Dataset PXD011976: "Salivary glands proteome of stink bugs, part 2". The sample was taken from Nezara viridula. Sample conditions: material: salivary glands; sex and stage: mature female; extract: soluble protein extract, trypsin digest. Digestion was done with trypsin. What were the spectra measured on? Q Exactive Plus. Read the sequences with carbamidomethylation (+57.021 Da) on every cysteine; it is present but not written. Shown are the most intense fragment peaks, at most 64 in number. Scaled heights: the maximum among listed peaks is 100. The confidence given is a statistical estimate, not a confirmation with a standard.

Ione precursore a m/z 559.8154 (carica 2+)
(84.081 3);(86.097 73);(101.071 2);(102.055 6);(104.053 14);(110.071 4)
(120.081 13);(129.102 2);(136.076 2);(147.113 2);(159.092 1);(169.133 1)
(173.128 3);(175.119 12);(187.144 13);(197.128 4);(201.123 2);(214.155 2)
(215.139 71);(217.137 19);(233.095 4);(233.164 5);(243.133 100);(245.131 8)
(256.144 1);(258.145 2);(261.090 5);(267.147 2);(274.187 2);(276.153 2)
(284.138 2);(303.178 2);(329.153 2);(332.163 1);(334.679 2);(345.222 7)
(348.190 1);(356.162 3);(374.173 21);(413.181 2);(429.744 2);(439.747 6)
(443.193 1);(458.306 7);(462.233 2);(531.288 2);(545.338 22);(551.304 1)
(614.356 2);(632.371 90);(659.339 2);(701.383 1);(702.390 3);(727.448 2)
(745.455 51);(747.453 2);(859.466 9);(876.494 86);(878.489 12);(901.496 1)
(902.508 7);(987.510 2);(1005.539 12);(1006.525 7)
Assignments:
L/I immonium: 86.10
E immonium: 102.06
M immonium: 104.05
internal LS-CO: 173.13
y1: 175.12
internal LS: 201.12
a2: 215.14
internal ML-CO: 217.14
internal EM-CO: 233.10
b2: 243.13
internal ML: 245.13
internal EM: 261.09
y2: 274.19
internal MLS: 332.16
y3: 345.22
b3-H2O: 356.16
b3: 374.17
y8-H2O++: 429.74
y4: 458.31
y5: 545.34
precursor-NH3++: 551.30
y6-H2O: 614.36
y6: 632.37
y7-H2O: 727.45
y7: 745.46
y8-NH3: 859.47
y8: 876.49
y9: 1005.54
Possible peptides:
#1 LEMLSSLAVR, 0.99
Modified residues: none
Chemical formula: C48H87N13O15S
Intensity explained: 84%
Cleavages seen: 9 of 9
Species: Nezara viridula
Observed mass: 1117.616 Da
Residues the ladder does not order: none